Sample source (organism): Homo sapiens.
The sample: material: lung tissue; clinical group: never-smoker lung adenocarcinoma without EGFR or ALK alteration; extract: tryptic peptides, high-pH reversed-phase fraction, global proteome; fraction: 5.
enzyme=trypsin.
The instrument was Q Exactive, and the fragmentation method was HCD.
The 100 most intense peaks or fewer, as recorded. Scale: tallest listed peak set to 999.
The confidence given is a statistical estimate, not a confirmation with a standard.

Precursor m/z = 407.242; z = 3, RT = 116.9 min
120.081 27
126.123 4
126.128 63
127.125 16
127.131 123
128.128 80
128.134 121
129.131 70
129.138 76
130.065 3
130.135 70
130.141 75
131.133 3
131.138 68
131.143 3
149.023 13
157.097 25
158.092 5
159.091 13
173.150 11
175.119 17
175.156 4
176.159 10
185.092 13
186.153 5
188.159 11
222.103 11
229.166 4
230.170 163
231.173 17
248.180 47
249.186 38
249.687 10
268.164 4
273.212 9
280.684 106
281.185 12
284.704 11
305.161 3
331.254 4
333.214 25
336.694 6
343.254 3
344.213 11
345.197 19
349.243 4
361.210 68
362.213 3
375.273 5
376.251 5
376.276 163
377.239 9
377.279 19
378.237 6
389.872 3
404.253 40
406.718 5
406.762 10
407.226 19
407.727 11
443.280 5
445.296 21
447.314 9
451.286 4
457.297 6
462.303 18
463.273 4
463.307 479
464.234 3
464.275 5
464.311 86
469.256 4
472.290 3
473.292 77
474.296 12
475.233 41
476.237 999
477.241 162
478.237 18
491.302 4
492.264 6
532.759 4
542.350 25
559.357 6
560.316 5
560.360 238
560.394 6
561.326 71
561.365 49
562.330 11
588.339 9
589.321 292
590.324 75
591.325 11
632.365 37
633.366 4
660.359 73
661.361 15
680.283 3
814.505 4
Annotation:
  376.276 y1 +K(+229.16)
  463.307 y2 +S
  560.360 y3 +P
  280.684 y3²⁺
  361.210 b1 +(+229.16)-M
  476.237 b2 +D
  589.321 b3 +L
  660.359 b4 +A
  445.296 y2-H2O
  542.350 y3-H2O
  333.214 a1
  561.326 a3
  632.365 a4
  157.097 internal PS-CO
  185.092 internal PS
  230.170 tag ion
  126.123 tag reporter
  126.128 tag reporter
  127.125 tag reporter
  127.131 tag reporter
  128.128 tag reporter
  128.134 tag reporter
  129.131 tag reporter
  129.138 tag reporter
  130.135 tag reporter
  130.141 tag reporter
  131.133 tag reporter
  131.138 tag reporter
  131.143 tag reporter
  231.173 tag ion isotope
  281.185 y3²⁺ isotope
  362.213 b1 isotope
  377.279 y1 isotope
  464.311 y2 isotope
  477.241 b2 isotope
  561.365 y3 isotope
  562.330 a3 isotope
  590.324 b3 isotope
  591.325 b3 2nd isotope
  633.366 a4 isotope
  661.361 b4 isotope
Likeliest peptide: (+229.16)-MDLAPSK(+229.16) (prob. 0.98)
Calculated mass: 1218.7048 Da
Intensity explained: 86%
Bonds covered: 6 of 6
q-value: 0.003
Protein match: Microtubule-associated protein 4 (MAP4, P27816)